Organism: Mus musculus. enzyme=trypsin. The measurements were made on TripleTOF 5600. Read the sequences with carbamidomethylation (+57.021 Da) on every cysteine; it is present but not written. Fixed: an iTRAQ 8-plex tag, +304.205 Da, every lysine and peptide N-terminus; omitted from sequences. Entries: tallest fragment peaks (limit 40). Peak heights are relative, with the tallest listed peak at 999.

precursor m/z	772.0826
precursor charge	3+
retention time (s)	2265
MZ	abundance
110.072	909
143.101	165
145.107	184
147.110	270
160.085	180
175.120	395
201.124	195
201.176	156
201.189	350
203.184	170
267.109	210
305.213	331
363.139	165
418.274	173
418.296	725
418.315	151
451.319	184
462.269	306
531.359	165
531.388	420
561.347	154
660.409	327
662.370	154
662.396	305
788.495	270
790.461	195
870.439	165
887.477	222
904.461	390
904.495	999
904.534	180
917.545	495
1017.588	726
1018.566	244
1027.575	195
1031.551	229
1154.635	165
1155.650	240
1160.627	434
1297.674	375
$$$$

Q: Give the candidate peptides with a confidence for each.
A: ILEQENEHLNQTVSSLR (99%)

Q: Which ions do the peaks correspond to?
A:
mz,ion
110.072,H immonium
175.120,y1
201.124,internal TV
267.109,internal EH
305.213,tag ion
418.296,b1
462.269,y4
531.388,b2
561.347,y5
662.396,y6
788.495,b4
790.461,y7
887.477,y8-NH3
904.495,y8
917.545,b5
1017.588,y9
1031.551,b6
1154.635,y10
1160.627,b7
1297.674,b8

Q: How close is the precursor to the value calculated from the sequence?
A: m/z calculated: 772.0817. Resulting error: +1.2 ppm.

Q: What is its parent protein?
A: Girdin (Ccdc88a, Q5SNZ0), residues 555 to 571.

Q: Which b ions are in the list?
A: b1, b2, b4, b5, b6, b7 and b8.

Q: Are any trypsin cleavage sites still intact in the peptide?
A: No missed cleavages.